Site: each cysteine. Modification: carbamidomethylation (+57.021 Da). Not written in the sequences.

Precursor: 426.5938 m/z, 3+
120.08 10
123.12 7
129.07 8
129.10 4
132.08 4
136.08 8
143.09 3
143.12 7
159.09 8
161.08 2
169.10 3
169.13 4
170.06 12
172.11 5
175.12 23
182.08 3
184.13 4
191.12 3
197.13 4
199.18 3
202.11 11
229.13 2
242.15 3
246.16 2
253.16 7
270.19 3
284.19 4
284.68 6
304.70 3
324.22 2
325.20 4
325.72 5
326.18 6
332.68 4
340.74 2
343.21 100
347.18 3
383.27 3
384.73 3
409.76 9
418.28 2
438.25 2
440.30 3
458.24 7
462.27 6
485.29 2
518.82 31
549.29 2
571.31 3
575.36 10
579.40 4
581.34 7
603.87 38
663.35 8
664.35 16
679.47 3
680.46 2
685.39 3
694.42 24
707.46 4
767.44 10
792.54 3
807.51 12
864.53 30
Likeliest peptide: AGIIRPVLDPAR
Est. probability: 0.99
Modifications: none; Monoisotopic mass: 1276.7616 Da; Bonds covered: 11 of 11; Source protein: Sulfite reductase [NADPH] hemoprotein beta-component (cysI, Q8X7U2); Protein positions: 555-566; Measured neutral mass: 1276.760 Da; Order not shown by the fragments: none
Fragment ions: 129.07: b2 | 169.10: PA internal | 169.13: PV-CO internal | 172.11: y3(2+) | 175.12: y1 | 197.13: PV internal | 229.13: y2-NH3 | 242.15: b3 | 246.16: y2 | 270.19: IR internal | 304.70: b6(2+) | 325.20: y3-H2O | 326.18: y3-NH3 | 343.21: y3 | 383.27: IIR internal | 440.30: GIIR internal | 458.24: y4 | 462.27: y8(2+) | 518.82: y9(2+) | 575.36: y10(2+) | 603.87: y11(2+) | 707.46: b7 | 767.44: y7

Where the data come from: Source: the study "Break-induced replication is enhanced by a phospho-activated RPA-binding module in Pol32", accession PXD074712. Species in the dataset: Escherichia coli and Saccharomyces cerevisiae. Sample details: material: recombinant Trx-Pol32 RBM (aa 248-264) fusion protein expressed in E. coli; treatment: in vitro kinase reaction with TAP-tagged Cka2. Digestion of the proteins employed trypsin. Note that the data were acquired on Orbitrap Exploris 480 with HCD fragmentation.